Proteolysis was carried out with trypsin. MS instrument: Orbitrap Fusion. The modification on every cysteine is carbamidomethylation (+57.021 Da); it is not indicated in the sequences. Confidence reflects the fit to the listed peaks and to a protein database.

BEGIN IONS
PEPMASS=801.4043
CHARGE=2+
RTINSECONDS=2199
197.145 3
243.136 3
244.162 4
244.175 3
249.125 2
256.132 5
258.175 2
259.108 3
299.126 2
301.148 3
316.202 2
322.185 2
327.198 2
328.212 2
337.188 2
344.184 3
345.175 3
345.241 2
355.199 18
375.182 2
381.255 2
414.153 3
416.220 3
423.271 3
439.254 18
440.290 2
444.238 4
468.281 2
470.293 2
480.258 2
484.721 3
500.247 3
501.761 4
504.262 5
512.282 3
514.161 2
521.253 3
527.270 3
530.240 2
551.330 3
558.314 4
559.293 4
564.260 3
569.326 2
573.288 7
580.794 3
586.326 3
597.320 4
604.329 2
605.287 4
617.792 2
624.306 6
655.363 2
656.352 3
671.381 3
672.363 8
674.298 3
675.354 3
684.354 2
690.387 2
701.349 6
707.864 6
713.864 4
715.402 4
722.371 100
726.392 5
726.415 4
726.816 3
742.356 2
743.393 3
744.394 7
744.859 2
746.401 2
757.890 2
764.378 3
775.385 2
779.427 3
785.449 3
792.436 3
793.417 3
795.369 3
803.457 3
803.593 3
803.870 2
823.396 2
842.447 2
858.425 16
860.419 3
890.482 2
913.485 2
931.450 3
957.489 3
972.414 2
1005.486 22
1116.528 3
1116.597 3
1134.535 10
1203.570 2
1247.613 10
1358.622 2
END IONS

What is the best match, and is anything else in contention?
#1 SAPVLEFDAVEEAPK	99%

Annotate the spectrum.
- y2, 244.162
- b3, 256.132
- b4-H2O, 337.188
- b4, 355.199
- PVLE internal, 439.254
- y4, 444.238
- b5, 468.281
- a6, 569.326
- y5, 573.288
- PVLEF internal, 586.326
- b6, 597.320
- y11++, 624.306
- y6, 672.363
- PVLEFD internal, 701.349
- y13-NH3++, 713.864
- y13++, 722.371
- b7-H2O, 726.392
- y7, 743.393
- b7, 744.394
- y14++, 757.890
- y8, 858.425
- y9, 1005.486
- y10-H2O, 1116.528
- y10, 1134.535
- y11, 1247.613
- b13, 1358.622